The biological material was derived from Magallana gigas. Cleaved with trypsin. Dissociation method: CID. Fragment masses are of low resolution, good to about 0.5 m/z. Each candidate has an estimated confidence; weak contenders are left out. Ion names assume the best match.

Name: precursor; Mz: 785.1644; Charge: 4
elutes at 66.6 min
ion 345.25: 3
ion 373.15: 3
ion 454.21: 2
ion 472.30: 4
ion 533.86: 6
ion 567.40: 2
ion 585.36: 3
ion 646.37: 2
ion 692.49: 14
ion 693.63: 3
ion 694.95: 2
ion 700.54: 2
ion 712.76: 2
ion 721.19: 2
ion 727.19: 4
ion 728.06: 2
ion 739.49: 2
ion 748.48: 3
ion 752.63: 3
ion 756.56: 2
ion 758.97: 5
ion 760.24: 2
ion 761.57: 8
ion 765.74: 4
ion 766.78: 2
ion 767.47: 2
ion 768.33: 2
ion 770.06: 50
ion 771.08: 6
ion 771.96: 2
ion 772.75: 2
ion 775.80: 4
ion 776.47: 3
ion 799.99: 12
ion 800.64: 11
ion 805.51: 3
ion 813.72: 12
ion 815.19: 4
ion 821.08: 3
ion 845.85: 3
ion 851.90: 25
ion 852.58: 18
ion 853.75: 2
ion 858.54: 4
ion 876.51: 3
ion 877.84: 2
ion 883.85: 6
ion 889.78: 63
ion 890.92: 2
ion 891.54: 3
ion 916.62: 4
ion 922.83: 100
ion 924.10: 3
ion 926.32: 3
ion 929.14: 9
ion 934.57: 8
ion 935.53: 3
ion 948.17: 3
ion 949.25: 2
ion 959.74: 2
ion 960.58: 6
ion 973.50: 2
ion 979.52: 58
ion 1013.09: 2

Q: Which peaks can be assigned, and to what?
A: 373.15 b4, 472.30 b5, 585.36 b6, 692.49 y6, 693.63 y6 isotope, 700.54 b7, 761.57 b16-H2O++, 770.06 b16++, 799.99 y14++, 805.51 y7, 813.72 y23+++, 851.90 y24+++, 876.51 y8, 889.78 y25+++, 922.83 y26+++, 979.52 y28+++

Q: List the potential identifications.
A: TTGIVLDSGDGVSHTVPIYEGYALPHAIVR - 0.99

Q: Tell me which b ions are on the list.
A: b4, b5, b6, b7 and b16.